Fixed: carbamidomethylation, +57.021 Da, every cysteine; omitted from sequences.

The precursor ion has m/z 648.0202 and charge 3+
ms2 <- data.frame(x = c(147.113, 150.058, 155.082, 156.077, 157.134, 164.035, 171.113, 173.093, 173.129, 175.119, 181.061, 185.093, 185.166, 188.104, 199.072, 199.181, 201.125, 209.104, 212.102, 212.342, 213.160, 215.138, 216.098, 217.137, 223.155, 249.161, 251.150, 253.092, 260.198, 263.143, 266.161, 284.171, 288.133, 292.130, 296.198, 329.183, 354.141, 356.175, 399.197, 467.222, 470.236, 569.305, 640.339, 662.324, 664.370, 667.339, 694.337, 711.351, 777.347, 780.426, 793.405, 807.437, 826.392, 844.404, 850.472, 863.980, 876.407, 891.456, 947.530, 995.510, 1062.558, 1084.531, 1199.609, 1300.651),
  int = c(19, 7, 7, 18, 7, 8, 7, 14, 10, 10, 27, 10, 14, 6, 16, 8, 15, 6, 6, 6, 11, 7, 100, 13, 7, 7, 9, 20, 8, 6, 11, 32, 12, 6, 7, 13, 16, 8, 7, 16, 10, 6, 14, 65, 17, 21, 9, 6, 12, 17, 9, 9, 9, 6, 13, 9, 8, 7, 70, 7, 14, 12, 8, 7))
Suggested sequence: SQLSLLTHDPPLAVADHK (very strong)
Formula: C86H140N24O27 | Monoisotopic mass: 1941.0320 Da | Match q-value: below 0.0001
Identified fragments: 147.113 = y1, 171.113 = internal AV, 173.129 = internal LS-CO, 188.104 = a2, 199.072 = b2-NH3, 201.125 = internal LS, 215.138 = internal LT, 216.098 = b2, 253.092 = internal HD, 266.161 = y2-H2O, 284.171 = y2, 329.183 = b3, 354.141 = internal THD, 399.197 = y3, 467.222 = internal LTHD, 470.236 = y4, 569.305 = y5, 640.339 = y6, 807.437 = y15 2+, 850.472 = y8, 863.980 = y16 2+, 947.530 = y9, 995.510 = b9, 1062.558 = y10, 1199.609 = y11, 1300.651 = y12

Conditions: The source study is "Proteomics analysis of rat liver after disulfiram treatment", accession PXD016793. Taxon: Rattus norvegicus. Sample details: strain: Sprague-Dawley; material: liver; treatment: disulfiram; dose: 100 mg/kg body weight; medium: standard diet; time: 12 weeks. Protein cleavage by trypsin. Recorded with HCD fragmentation (instrument: Q Exactive).